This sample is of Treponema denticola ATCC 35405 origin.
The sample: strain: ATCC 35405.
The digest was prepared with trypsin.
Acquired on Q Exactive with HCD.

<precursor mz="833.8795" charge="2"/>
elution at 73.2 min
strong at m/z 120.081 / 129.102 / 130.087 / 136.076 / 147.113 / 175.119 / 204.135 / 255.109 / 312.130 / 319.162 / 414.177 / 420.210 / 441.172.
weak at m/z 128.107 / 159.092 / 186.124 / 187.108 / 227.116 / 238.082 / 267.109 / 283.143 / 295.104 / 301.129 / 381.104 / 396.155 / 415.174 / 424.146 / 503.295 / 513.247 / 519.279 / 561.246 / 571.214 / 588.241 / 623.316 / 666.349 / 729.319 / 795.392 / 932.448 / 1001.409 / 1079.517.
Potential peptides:
1. [Delta:H(2)C(2)]-NNGEFFHEFVTDGK (prob. 80%)
Precursor neutral mass: 1665.744 Da
Peaks accounted for: 120.08 = Imm-F, 129.10 = y1-H2O, 130.09 = y1-NH3, 147.11 = y1, 186.12 = y2-H2O, 187.11 = y2-NH3, 204.14 = y2, 227.12 = a2, 238.08 = b2-NH3, 255.11 = b2, 267.11 = HE internal, 295.10 = b3-NH3, 312.13 = b3, 319.16 = y3, 414.18 = FHE internal, 420.21 = y4, 424.15 = b4-NH3, 441.17 = b4, 513.25 = HEFV internal, 519.28 = y5, 561.25 = EFFH internal, 571.21 = b5-NH3, 588.24 = b5, 666.35 = y6, 795.39 = y7, 932.45 = y8, 1001.41 = b8, 1079.52 = y9